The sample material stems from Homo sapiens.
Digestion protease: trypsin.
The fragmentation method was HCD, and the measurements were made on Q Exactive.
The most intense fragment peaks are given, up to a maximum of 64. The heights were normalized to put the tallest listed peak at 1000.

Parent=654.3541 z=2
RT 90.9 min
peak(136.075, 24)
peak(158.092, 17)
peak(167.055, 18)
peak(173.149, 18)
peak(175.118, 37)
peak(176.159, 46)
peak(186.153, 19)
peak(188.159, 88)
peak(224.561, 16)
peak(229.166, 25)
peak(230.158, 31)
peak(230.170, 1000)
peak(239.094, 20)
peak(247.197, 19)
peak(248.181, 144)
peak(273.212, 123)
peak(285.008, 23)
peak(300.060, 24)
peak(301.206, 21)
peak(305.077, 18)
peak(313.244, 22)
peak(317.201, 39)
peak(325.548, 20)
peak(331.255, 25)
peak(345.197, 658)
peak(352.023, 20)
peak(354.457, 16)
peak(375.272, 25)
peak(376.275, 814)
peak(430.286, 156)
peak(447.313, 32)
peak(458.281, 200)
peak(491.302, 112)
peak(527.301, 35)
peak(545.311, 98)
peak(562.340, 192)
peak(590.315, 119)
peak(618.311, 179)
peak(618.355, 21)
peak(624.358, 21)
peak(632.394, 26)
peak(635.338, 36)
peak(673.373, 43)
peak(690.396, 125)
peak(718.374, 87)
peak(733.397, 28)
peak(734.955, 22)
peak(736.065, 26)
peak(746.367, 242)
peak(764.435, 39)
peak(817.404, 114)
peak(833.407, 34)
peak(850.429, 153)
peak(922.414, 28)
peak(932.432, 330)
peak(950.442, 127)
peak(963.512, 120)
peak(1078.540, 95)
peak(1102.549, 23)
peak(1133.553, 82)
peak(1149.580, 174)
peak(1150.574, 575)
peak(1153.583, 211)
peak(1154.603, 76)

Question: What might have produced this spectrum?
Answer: [+229.1629]-DLC[+57.0215]QADK[+229.1629]
Estimated probability: 99%

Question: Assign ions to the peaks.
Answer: 376.275 is y1; 491.302 is y2; 562.340 is y3; 690.396 is y4; 850.429 is y5; 963.512 is y6; 345.197 is b1; 458.281 is b2; 618.311 is b3; 746.367 is b4; 817.404 is b5; 932.432 is b6; 545.311 is y3-NH3; 673.373 is y4-NH3; 833.407 is y5-NH3; 317.201 is a1; 430.286 is a2; 590.315 is a3; 718.374 is a4; 230.170 is cleaved tag

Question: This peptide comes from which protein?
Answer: UDP-glucose 4-epimerase (GALE, Q14376), residues 170 to 176.